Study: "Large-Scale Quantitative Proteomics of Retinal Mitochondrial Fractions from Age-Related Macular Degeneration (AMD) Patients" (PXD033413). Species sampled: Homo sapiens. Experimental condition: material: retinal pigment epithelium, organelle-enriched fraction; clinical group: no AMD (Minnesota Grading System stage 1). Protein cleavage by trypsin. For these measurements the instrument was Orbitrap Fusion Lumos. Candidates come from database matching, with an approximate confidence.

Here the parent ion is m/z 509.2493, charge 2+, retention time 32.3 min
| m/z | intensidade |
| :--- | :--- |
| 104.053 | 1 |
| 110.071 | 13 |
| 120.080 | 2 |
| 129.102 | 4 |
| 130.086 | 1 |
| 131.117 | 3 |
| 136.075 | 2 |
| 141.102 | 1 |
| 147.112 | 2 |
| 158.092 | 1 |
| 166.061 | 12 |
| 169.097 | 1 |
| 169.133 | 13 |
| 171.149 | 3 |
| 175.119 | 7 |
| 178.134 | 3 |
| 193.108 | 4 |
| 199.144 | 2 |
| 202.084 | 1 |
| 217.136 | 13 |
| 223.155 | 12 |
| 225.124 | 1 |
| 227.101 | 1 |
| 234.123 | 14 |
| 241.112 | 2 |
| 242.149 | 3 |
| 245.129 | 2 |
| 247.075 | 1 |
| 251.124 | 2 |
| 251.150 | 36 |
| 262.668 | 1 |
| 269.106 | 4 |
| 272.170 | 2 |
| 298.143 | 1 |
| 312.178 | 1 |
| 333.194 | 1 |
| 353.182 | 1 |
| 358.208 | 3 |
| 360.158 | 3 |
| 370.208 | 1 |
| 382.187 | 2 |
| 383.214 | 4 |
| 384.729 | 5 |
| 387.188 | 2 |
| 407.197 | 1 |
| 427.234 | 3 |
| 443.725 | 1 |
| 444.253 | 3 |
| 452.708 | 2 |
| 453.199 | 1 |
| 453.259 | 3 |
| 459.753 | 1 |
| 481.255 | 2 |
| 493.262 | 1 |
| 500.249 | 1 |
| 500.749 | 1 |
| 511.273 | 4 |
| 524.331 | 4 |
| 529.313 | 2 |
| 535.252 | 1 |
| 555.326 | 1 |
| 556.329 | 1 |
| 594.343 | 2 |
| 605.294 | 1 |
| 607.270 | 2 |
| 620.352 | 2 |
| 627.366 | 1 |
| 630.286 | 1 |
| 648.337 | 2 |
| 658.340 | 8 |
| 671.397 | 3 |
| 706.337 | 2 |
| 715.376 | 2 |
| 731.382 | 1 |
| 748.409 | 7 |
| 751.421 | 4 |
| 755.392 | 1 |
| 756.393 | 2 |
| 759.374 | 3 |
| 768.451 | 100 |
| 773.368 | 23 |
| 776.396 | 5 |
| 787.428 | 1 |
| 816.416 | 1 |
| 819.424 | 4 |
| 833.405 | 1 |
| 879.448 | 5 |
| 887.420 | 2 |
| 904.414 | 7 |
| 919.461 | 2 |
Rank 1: LMDFQAHR, probability 99%
Theoretical neutral mass: 1016.4862 Da
Mass error: -2.1 ppm
Explained intensity: 23%
Backbone bonds with an ion: 7 of 7
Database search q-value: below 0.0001
From protein: Rho GTPase-activating protein 17 (ARHGAP17, Q68EM7)
Residues: 502-509
Species: Homo sapiens
Neutral mass: 1016.484 Da
Residues whose order the peaks leave open: none
Annotated peaks:
y1	175.12
y2	312.18
y3	383.21
y4	511.27
y5	658.34
y6	773.37
y6++	387.19
y7	904.41
y7++	452.71
b2	245.13
b3	360.16
y1-NH3	158.09
y4-H2O	493.26
a2	217.14
parent-H2O++	500.25
immonium M	104.05
immonium H	110.07
immonium F	120.08
parent-H2O++ 13C	500.75